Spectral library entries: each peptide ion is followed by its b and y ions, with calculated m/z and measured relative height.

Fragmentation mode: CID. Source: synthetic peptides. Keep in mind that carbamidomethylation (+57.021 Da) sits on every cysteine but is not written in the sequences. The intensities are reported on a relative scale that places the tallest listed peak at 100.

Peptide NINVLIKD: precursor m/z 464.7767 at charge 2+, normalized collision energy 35
```text
134.045 [2] = y1
228.134 [30] = b2
244.658 [4] = y4(2+)
262.140 [46] = y2
342.177 [5] = b3
351.213 [1] = y6(2+)
375.224 [13] = y3
398.258 [21] = b7(2+)
407.755 [9] = y7(2+)
441.246 [18] = b4
488.308 [18] = y4
554.330 [18] = b5
587.376 [9] = y5
667.414 [71] = b6
701.419 [100] = y6
795.509 [13] = b7
```

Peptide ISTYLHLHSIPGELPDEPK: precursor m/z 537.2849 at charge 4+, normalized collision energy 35
```text
244.166 [4] = y2
293.148 [50] = y5(2+)
349.690 [5] = y6(2+)
483.264 [1] = b8(2+)
483.589 [24] = b13(3+)
488.235 [4] = y4
491.248 [21] = y9(2+)
521.284 [26] = b14(3+)
526.780 [1] = b9(2+)
583.322 [7] = b10(2+)
585.288 [86] = y5
649.339 [5] = y17(3+)
660.359 [3] = b12(2+)
698.372 [4] = y6
716.378 [3] = y13(2+)
724.880 [100] = b13(2+)
781.422 [71] = b14(2+)
1165.636 [4] = b10
```

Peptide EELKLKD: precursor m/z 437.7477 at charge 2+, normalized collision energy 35
```text
262.140 [33] = y2
308.705 [67] = y5(2+)
371.229 [100] = b6(2+)
372.177 [33] = b3
375.224 [67] = y3
616.403 [100] = y5
```

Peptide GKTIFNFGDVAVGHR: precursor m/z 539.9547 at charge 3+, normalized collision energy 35
```text
175.119 [5] = y1
186.124 [11] = b2
234.638 [4] = y4(2+)
270.156 [6] = y5(2+)
287.171 [2] = b3
312.178 [5] = y2
319.690 [10] = y6(2+)
369.199 [39] = y3
377.204 [2] = y7(2+)
400.255 [5] = b4
405.714 [3] = y8(2+)
468.268 [35] = y4
479.249 [8] = y9(2+)
490.745 [3] = b9(2+)
539.305 [1] = y5
547.324 [2] = b5
575.798 [4] = b11(2+)
609.804 [19] = y11(2+)
625.332 [3] = b12(2+)
638.373 [7] = y6
661.367 [2] = b6
666.346 [16] = y12(2+)
716.870 [100] = y13(2+)
722.373 [3] = b14(2+)
753.400 [5] = y7
808.435 [2] = b7
810.422 [8] = y8
865.457 [2] = b8
957.490 [2] = y9
980.484 [10] = b9
1079.552 [3] = b10
1150.589 [3] = b11
```

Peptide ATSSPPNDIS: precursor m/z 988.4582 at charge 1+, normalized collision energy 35
```text
545.257 [3] = y5
642.309 [100] = y6
655.305 [2] = b7
729.341 [17] = y7
770.332 [6] = b8
816.373 [6] = y8
883.416 [35] = b9
```

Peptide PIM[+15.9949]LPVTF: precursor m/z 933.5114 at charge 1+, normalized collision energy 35
```text
267.134 [2] = y2
358.180 [60] = b3
463.255 [43] = y4
471.264 [99] = b4
568.316 [11] = b5
576.339 [25] = y5
667.385 [67] = b6
723.375 [14] = y6
768.432 [100] = b7
836.459 [1] = y7
```

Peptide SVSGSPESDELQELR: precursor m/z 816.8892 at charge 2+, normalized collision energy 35
```text
288.203 [5] = y2
417.246 [10] = y3
418.193 [10] = b5
545.304 [13] = y4
644.289 [3] = b7
651.812 [10] = y11(2+)
658.388 [9] = y5
680.323 [6] = y12(2+)
723.839 [71] = y13(2+)
773.373 [1] = y14(2+)
787.431 [9] = y6
846.348 [2] = b9
902.458 [10] = y7
975.390 [2] = b10
989.490 [18] = y8
1088.474 [3] = b11
1118.532 [4] = y9
1215.585 [100] = y10
1216.533 [52] = b12
1302.617 [5] = y11
1345.575 [3] = b13
1359.639 [5] = y12
1446.671 [5] = y13
1458.659 [3] = b14
```

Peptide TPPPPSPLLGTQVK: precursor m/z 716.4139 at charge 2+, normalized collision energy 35
```text
520.311 [2] = y10(2+)
568.837 [5] = y11(2+)
617.364 [100] = y12(2+)
665.890 [7] = y13(2+)
855.530 [2] = y8
1039.615 [4] = y10
1136.667 [6] = y11
1233.720 [15] = y12
```

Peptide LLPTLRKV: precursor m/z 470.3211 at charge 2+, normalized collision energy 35
```text
227.175 [6] = b2
357.237 [100] = y6(2+)
411.782 [2] = b7(2+)
413.779 [3] = y7(2+)
515.366 [1] = y4
616.414 [2] = y5
713.467 [24] = y6
```

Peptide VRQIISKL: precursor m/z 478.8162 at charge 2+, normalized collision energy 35
```text
249.163 [1] = b4(2+)
256.177 [3] = b2
260.197 [9] = y2
347.229 [18] = y3
349.221 [2] = b6(2+)
384.235 [3] = b3
413.269 [14] = b7(2+)
429.282 [2] = y7(2+)
460.313 [29] = y4
497.319 [20] = b4
610.404 [100] = b5
697.436 [64] = b6
701.456 [2] = y6
825.531 [12] = b7
```